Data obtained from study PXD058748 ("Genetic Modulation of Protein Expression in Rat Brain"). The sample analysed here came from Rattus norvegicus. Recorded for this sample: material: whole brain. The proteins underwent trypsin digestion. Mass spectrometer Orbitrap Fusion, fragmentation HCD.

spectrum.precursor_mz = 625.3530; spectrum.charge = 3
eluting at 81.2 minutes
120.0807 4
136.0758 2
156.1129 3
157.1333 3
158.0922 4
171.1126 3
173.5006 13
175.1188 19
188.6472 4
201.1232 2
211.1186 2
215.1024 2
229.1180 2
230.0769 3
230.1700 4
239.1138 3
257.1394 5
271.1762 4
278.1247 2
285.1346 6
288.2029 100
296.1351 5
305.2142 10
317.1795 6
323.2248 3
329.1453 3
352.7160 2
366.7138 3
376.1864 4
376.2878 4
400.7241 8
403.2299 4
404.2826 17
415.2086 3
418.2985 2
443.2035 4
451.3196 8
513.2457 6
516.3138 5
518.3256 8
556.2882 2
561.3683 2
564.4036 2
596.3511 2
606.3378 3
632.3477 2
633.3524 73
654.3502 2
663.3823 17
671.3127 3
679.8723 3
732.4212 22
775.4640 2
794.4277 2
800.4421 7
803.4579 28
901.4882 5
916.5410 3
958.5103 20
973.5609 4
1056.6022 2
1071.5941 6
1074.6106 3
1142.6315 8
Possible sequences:
  [TMTpro]-VNDVAIGTHFIDLR: very high, 99%
Modified residues: a TMTpro tag on the N-terminus
Chemical formula: C78[13C]7H137N21[15N]2O24
Theoretical neutral mass: 1873.0382 Da
Matched intensity: 86%
Backbone bonds with an ion: 13 of 13
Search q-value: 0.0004
Precursor neutral mass: 1873.037 Da
Residues whose order the peaks leave open: none
Fragment annotation: y2 (288.20) | b3 (633.35) | b5 (803.46) | b4 (732.42) | y8 (958.51) | y1 (175.12) | y5 (663.38) | b1 (404.28) | intact tag (305.21) | b2 (518.33) | y6(2+) (400.72) | y10 (1142.63) | y6 (800.44) | internal-HF (285.13) | y9 (1071.59) | internal-HFID (513.25) | internal-GTH (296.14) | y4 (516.31) | internal-HF-CO (257.14) | y7 (901.49) | a1 (376.29) | y3 (403.23) | internal-GTHF (443.20) | immonium F (120.08) | y2-NH3 (271.18) | internal-FID (376.19) | b7 (973.56) | y1-NH3 (158.09) | internal-TH (239.11) | b6 (916.54) | b8 (1074.61) | b10(2+) (679.87) | internal-VA (171.11) | internal-ND (230.08) | b9(2+) (606.34) | internal-NDV (329.15) | internal-ID-CO (201.12) | internal-GTH-H2O (278.12) | internal-DV (215.10) | internal-TH-CO (211.12) | b8-H2O (1056.60) | a5 (775.46) | internal-ID (229.12)